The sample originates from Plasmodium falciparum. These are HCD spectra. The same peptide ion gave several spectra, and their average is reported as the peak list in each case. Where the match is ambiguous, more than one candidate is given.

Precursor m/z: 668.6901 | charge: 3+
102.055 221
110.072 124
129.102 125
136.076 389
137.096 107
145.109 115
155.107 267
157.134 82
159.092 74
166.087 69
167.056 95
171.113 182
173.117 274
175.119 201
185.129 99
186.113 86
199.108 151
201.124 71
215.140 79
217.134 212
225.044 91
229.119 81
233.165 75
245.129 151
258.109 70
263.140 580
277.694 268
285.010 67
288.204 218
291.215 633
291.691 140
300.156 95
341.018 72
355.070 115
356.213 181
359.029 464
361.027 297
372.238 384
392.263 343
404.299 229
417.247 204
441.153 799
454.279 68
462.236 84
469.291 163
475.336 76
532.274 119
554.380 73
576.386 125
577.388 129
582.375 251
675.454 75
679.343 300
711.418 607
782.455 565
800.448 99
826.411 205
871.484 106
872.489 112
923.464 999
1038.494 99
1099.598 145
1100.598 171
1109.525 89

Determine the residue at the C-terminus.
Arginine [R].

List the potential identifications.
(+144.10)-LNPIEALADPFFDELR (high, 99%)

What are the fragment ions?
102.055 immonium E | 145.109 tag ion | 175.119 y1 | 288.204 y2 | 300.156 internal LAD | 372.238 b2 | 417.247 y3 | 462.236 y7++ | 469.291 b3 | 532.274 y4 | 554.380 a4 | 582.375 b4 | 679.343 y5 | 711.418 b5 | 782.455 b6 | 826.411 y6 | 923.464 y7 | 1038.494 y8 | 1109.525 y9

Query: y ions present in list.
y1, y2, y3, y4, y5, y6, y7, y8 and y9.